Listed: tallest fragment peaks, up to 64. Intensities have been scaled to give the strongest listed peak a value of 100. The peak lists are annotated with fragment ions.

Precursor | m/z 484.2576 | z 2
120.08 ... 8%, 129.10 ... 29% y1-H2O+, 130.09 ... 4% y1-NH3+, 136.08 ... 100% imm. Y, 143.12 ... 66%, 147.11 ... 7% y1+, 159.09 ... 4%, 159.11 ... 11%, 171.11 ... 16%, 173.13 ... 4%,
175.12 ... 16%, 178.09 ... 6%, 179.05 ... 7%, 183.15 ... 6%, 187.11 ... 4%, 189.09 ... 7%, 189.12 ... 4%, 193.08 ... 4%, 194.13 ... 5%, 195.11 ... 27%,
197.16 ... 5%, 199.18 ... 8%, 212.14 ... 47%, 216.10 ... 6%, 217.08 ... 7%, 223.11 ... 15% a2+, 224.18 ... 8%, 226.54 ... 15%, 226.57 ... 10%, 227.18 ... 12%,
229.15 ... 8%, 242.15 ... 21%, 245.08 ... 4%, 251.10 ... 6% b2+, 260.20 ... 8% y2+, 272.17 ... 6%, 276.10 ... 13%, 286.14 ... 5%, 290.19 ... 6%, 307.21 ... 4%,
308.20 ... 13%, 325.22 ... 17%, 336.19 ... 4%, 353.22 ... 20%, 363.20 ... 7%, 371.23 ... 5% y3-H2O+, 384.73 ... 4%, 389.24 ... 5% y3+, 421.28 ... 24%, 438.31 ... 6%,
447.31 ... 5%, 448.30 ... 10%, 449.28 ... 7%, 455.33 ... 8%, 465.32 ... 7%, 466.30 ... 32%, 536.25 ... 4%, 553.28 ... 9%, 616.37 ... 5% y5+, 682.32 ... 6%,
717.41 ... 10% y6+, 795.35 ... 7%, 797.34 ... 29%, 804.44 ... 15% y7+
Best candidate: YSTNIELK (confidence 0.99)
Mods: none; Formula: C43H70N10O15; Intensity explained: 26%; Bonds covered: 6 of 7; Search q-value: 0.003; Source protein: TldD/PmbA family protein (CBS1_07075, A0ABX5QSL0); Species: Fervidobacterium changbaicum

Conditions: Sample origin: Fervidobacterium changbaicum. Bead-beating protein extraction, short SDS-PAGE migration, single band excision, cysteine alkylation, trypsin digestion; Exploris 480 data-dependent acquisition, label-free spectral counting. Sample conditions: strain: CBS-1; genome: CP026721. Digestion enzyme: trypsin. Instrument for these spectra: Orbitrap Exploris 480.